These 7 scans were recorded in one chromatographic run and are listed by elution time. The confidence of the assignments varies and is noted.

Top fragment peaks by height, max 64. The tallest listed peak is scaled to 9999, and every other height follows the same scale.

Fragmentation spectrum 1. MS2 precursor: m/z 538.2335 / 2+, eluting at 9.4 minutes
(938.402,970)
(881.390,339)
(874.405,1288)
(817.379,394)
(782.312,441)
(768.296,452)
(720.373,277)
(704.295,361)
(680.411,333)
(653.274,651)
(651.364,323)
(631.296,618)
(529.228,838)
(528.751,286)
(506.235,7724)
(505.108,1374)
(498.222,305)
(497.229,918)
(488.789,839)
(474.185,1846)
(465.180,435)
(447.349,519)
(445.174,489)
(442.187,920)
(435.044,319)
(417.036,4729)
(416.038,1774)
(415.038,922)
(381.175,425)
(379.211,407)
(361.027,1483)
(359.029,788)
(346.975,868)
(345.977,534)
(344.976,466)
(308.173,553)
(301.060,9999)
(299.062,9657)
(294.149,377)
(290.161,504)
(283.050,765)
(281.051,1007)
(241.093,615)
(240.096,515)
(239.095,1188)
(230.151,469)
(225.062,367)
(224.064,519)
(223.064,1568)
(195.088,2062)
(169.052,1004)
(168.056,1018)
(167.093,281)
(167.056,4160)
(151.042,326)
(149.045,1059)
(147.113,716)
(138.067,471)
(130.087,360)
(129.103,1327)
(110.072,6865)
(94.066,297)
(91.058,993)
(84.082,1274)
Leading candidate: HGLAHDEM[Oxidation]K plus a sodium ion in place of a proton (+21.982 Da), site not determined [75%]
Ion assignments:
| m/z | ion |
|---|---|
| 84.08 | imm. K-NH3 |
| 110.07 | imm. H |
| 129.10 | y1-H2O |
| 130.09 | y1-NH3 |
| 147.11 | y1 |
| 167.09 | a2 |
| 195.09 | b2 |
| 230.15 | y2-CH4SO |
| 290.16 | b3-H2O |
| 294.15 | y2 |
| 308.17 | b3 |
| 379.21 | b4 |
| 381.18 | y3-CH4SO |
| 445.17 | y3 |
| 465.18 | b8 2+ |
| 506.24 | precursor-CH4SO 2+ |
| 529.23 | precursor-H2O 2+ |
| 631.30 | b6 |
| 704.30 | y6-CH4SO |
| 768.30 | y6 |
| 817.38 | y7-CH4SO |
| 874.41 | y8-CH4SO |
| 881.39 | y7 |
| 938.40 | y8 |

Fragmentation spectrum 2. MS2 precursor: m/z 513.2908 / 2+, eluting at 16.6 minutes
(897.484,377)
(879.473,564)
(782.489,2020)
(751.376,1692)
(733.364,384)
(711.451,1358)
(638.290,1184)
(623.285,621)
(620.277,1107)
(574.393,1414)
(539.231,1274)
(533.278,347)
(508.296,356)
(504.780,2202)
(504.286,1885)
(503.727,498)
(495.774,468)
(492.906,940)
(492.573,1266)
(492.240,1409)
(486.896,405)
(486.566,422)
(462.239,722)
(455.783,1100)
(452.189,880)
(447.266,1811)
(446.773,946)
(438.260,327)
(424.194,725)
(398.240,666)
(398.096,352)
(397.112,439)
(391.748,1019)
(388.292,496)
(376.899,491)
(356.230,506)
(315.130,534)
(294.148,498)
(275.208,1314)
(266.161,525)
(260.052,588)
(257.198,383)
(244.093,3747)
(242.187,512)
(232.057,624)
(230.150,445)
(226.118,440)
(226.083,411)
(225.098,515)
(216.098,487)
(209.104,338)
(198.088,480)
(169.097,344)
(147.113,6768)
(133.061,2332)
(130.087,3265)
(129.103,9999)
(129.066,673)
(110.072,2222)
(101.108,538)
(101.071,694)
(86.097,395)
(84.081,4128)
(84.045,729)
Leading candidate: N[Deamidated]QAHSVLKK [95%]
Mods: deamidation on N1
Organism: Homo sapiens
Order not fixed by the main ion series: S5-V6
Ion assignments:
| m/z | ion |
|---|---|
| 84.05 | imm. Q-NH3 |
| 84.08 | imm. K-NH3 |
| 86.10 | imm. L/I |
| 101.07 | imm. Q |
| 101.11 | imm. K |
| 110.07 | imm. H |
| 129.10 | y1-H2O |
| 130.09 | y1-NH3 |
| 147.11 | y1 |
| 209.10 | internal AH |
| 216.10 | a2 |
| 225.10 | internal HS |
| 226.08 | b2-H2O |
| 242.19 | internal LK |
| 244.09 | b2 |
| 257.20 | y2-H2O |
| 275.21 | y2 |
| 315.13 | b3 |
| 356.23 | y6 2+ |
| 388.29 | y3 |
| 391.75 | y7 2+ |
| 424.19 | a4 |
| 446.77 | y8-H2O 2+ |
| 447.27 | y8-NH3 2+ |
| 452.19 | b4 |
| 455.78 | y8 2+ |
| 504.29 | precursor-H2O 2+ |
| 504.78 | precursor-NH3 2+ |
| 574.39 | y5 |
| 620.28 | b6-H2O |
| 638.29 | b6 |
| 711.45 | y6 |
| 733.36 | b7-H2O |
| 751.38 | b7 |
| 782.49 | y7 |
| 879.47 | b8 |

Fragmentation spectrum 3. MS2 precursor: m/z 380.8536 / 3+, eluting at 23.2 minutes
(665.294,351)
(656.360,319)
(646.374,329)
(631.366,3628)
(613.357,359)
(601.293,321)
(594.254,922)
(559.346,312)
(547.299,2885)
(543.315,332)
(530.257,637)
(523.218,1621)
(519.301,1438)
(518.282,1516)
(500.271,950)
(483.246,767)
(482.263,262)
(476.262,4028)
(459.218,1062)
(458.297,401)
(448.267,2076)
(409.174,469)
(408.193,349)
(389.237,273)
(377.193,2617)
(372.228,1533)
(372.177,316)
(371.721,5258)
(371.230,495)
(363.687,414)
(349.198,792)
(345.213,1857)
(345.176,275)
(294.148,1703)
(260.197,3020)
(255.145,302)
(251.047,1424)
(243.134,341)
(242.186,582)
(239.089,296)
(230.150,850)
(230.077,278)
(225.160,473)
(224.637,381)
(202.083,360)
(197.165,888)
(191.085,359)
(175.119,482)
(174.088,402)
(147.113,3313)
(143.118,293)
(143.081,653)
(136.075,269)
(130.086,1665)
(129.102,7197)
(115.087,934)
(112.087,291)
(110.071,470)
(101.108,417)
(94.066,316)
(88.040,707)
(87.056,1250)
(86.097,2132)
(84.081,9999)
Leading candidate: RYGVAANN[Deamidated]M[Oxidation]K [75%]; or RYGVAAN[Deamidated]NM[Oxidation]K [25%]
Too few site-determining ions to place the modification firmly.
Organism: Homo sapiens
Ion assignments under the best match:
| m/z | ion |
|---|---|
| 84.08 | imm. K-NH3 |
| 87.06 | imm. N |
| 101.11 | imm. K |
| 112.09 | imm. R-NH3 |
| 129.10 | y1-H2O |
| 130.09 | y1-NH3 |
| 136.08 | imm. Y |
| 147.11 | y1 |
| 230.15 | y2-CH4SO |
| 294.15 | y2 |
| 345.18 | y3-CH4SO |
| 349.20 | a3 |
| 377.19 | b3 |
| 409.17 | y3 |
| 448.27 | a4 |
| 459.22 | y4-CH4SO |
| 476.26 | b4 |
| 519.30 | a5 |
| 523.22 | y4 |
| 530.26 | y5-CH4SO |
| 547.30 | b5 |
| 594.25 | y5 |
| 601.29 | y6-CH4SO |
| 665.29 | y6 |

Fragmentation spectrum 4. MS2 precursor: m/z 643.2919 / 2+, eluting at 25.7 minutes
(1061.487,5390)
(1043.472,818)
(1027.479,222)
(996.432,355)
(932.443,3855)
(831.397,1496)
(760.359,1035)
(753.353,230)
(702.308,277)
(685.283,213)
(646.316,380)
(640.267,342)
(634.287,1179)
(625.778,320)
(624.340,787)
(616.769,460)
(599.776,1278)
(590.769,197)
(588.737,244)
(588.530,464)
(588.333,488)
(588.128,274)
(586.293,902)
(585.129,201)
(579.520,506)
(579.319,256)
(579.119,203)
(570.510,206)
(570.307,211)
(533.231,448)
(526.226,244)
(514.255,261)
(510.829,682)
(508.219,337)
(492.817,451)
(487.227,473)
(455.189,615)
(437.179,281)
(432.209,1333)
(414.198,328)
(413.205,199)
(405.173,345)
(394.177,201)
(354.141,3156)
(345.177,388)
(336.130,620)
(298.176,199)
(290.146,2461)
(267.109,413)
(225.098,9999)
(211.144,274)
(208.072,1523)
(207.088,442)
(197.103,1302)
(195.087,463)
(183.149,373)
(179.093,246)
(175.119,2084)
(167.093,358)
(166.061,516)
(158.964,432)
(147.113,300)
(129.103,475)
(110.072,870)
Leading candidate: SHETANLQDDR [99%]
Mods: none
Organism: Homo sapiens
Order not fixed by the main ion series: none
Ion assignments:
| m/z | ion |
|---|---|
| 110.07 | imm. H |
| 175.12 | y1 |
| 197.10 | a2 |
| 207.09 | b2-H2O |
| 225.10 | b2 |
| 267.11 | internal HE |
| 290.15 | y2 |
| 336.13 | b3-H2O |
| 354.14 | b3 |
| 405.17 | y3 |
| 432.21 | b8-H2O 2+ |
| 437.18 | b4-H2O |
| 455.19 | b4 |
| 508.22 | b5-H2O |
| 526.23 | b5 |
| 533.23 | y4 |
| 590.77 | y10-H2O 2+ |
| 599.78 | y10 2+ |
| 634.29 | precursor-H2O 2+ |
| 640.27 | b6 |
| 646.32 | y5 |
| 753.35 | b7 |
| 760.36 | y6 |
| 831.40 | y7 |
| 932.44 | y8 |
| 996.43 | b9 |
| 1043.47 | y9-H2O |
| 1061.49 | y9 |

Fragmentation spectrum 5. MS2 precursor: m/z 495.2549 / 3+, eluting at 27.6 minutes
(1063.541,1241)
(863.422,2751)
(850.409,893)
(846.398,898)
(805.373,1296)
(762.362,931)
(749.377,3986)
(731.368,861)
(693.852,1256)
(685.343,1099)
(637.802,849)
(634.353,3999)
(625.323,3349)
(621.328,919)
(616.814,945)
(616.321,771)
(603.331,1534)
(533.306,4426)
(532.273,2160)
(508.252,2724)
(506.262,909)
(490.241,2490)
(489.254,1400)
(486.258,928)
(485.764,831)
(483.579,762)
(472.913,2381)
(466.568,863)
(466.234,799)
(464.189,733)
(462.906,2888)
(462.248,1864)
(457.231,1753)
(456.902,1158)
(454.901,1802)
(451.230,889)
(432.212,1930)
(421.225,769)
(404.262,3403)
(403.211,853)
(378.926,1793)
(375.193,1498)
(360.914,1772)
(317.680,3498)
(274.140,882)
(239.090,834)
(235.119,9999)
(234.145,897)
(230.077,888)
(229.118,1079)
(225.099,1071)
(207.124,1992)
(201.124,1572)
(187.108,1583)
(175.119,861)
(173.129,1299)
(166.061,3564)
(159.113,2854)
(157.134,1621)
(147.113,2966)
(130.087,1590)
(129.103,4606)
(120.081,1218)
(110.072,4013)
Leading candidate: PHSVSLNDTETRK [99%]
Mods: none
Organism: Homo sapiens
Order not fixed by the main ion series: S3-V4, T11-R12
Ion assignments:
| m/z | ion |
|---|---|
| 110.07 | imm. H |
| 129.10 | y1-H2O |
| 130.09 | y1-NH3 |
| 147.11 | y1 |
| 159.11 | internal SV-CO |
| 173.13 | internal SL-CO |
| 187.11 | internal SV |
| 201.12 | internal SL |
| 207.12 | a2 |
| 225.10 | internal HS |
| 230.08 | internal ND |
| 235.12 | b2 |
| 274.14 | internal SVS |
| 317.68 | y5 2+ |
| 375.19 | y6 2+ |
| 403.21 | b4-H2O |
| 404.26 | y3 |
| 432.21 | y7 2+ |
| 462.91 | y12 3+ |
| 489.25 | precursor-H2O 3+ |
| 490.24 | b5-H2O |
| 508.25 | b5 |
| 532.27 | y9 2+ |
| 533.31 | y4 |
| 603.33 | b6-H2O |
| 616.32 | y11-H2O 2+ |
| 616.81 | y11-NH3 2+ |
| 625.32 | y11 2+ |
| 634.35 | y5 |
| 685.34 | y12-NH3 2+ |
| 693.85 | y12 2+ |
| 731.37 | y6-H2O |
| 749.38 | y6 |
| 846.40 | y7-NH3 |
| 850.41 | b8 |
| 863.42 | y7 |
| 1063.54 | y9 |

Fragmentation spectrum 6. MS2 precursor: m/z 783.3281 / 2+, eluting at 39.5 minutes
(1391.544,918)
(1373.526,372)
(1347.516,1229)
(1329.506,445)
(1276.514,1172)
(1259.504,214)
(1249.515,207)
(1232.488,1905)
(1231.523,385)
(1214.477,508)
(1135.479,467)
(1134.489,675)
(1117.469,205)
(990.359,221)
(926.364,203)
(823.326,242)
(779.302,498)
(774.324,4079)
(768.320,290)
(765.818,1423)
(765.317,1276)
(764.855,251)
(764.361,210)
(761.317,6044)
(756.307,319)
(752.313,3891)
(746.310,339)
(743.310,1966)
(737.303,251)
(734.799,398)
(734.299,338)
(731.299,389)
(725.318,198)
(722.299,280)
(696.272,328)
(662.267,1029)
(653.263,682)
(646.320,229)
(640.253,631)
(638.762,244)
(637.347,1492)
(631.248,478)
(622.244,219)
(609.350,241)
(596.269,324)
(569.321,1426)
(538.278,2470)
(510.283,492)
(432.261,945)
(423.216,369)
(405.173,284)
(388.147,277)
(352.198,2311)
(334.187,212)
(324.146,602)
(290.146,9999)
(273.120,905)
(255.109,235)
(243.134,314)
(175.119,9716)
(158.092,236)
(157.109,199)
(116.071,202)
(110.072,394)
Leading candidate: IESHETANLQDDR plus a calcium ion in place of two protons (+37.947 Da), site not determined [35%]
Ion assignments:
| m/z | ion |
|---|---|
| 110.07 | imm. H |
| 157.11 | y1-H2O |
| 158.09 | y1-NH3 |
| 175.12 | y1 |
| 243.13 | b2 |
| 273.12 | y2-NH3 |
| 290.15 | y2 |
| 388.15 | y3-NH3 |
| 405.17 | y3 |
| 638.76 | b11 2+ |
| 646.32 | y5 |
| 653.26 | y11-H2O 2+ |
| 662.27 | y11 2+ |
| 696.27 | b12 2+ |
| 774.32 | precursor-H2O 2+ |
| 1276.51 | b11 |
| 1373.53 | b12-H2O |
| 1391.54 | b12 |

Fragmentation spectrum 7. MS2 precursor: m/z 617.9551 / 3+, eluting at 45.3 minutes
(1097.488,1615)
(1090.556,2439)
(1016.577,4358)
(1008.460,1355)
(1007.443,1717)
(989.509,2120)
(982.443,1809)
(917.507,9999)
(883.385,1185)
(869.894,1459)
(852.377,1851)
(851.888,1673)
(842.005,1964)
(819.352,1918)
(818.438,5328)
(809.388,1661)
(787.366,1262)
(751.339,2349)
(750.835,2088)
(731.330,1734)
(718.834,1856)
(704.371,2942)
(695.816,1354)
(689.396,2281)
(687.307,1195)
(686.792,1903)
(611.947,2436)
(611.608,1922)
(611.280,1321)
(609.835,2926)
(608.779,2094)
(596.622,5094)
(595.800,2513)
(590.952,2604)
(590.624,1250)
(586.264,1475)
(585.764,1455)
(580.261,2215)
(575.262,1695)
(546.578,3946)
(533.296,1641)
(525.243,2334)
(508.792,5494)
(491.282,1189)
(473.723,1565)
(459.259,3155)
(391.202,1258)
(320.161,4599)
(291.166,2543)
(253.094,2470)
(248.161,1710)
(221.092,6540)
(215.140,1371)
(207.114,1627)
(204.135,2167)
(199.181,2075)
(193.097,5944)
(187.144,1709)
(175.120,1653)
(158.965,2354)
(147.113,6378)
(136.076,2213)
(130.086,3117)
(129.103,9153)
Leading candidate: unassigned

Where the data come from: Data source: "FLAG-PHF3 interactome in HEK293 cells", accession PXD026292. Material from Homo sapiens was analysed. Digestion protease: trypsin. Instrument: Q Exactive (fragmentation by HCD).